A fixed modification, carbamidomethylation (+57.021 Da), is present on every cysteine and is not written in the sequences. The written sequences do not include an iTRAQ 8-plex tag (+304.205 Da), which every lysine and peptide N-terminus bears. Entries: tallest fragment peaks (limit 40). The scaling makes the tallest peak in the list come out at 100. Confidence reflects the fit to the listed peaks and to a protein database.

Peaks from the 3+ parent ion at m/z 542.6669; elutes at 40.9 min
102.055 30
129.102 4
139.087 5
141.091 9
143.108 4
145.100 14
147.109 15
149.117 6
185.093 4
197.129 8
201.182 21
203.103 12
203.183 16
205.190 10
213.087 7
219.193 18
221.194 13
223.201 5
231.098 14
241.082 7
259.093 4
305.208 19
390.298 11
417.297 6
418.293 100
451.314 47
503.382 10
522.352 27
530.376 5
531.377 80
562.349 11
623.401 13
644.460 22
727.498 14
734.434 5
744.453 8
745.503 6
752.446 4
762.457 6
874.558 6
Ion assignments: 451.314 y1, 522.352 y2, 623.401 y3, 752.446 y4, 418.293 b1, 531.377 b2, 644.460 b3, 745.503 b4, 734.434 y4-18, 727.498 b4-18, 390.298 a1, 503.382 a2, 203.103 int(TE-28), 213.087 int(TE-18), 231.098 int(TE), 241.082 int(EE-18), 259.093 int(EE), 102.055 imm(E), 305.208 whole tag
Match: LIITEETAK (very strong)
PTMs: only the fixed ones
Calculated mass: 1624.9861 Da
Precursor mass error: -4.4 ppm
Share of listed intensity explained: 69%
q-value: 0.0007
Protein: Phenylalanine--tRNA ligase beta subunit (FARSB, A0A8C2NP68)

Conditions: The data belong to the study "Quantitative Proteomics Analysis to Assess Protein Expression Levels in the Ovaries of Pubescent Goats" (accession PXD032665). The material is from Capra hircus. The study compares ovarian protein abundance between prepubertal and pubertal goats of an indigenous breed to find proteins linked to puberty onset. Left ovaries from three prepubertal and three pubertal goats were labelled with iTRAQ, pooled and analysed together by LC-MS/MS. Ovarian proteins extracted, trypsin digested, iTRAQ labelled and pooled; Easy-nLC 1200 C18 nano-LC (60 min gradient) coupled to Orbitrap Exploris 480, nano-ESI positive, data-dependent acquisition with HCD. Experimental condition: strain: Anhui white goat; material: ovary; itraq mix: prepubertal and pubertal ovaries. For digestion, trypsin was used.